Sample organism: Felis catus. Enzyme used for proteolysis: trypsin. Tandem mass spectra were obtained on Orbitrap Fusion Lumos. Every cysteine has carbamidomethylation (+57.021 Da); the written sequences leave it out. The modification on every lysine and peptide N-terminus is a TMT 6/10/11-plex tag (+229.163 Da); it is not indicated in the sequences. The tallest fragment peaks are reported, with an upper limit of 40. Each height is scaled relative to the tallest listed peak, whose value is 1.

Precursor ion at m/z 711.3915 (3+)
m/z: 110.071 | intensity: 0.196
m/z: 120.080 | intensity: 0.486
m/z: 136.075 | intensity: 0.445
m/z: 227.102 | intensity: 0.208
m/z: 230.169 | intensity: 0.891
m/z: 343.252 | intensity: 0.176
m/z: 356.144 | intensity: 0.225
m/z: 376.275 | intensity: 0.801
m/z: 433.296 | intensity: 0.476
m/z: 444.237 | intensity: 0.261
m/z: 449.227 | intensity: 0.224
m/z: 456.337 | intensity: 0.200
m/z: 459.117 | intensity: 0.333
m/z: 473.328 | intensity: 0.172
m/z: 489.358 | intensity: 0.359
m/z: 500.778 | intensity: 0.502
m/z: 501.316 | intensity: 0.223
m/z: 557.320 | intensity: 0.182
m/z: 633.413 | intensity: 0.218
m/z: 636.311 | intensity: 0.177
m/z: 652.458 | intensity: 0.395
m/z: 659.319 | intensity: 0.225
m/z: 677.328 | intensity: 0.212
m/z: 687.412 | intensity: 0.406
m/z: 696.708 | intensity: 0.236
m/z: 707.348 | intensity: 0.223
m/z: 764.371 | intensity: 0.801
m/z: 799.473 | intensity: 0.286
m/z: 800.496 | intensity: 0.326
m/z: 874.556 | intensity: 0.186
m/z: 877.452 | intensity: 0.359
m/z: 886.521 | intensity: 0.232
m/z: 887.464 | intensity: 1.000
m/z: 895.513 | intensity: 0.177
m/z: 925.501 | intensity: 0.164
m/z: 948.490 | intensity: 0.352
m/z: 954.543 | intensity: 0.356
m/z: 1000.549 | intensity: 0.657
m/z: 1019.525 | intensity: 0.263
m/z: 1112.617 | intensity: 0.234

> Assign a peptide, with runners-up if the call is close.
TN[Deamidated]GSSPLLLAALGACSLTR [95%]

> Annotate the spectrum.
636.311: y5, 707.348: y6, 764.371: y7, 877.452: y8, 948.490: y9, 1019.525: y10, 677.328: b5, 887.464: b7, 1000.549: b8, 659.319: b5-H2O, 230.169: tag ion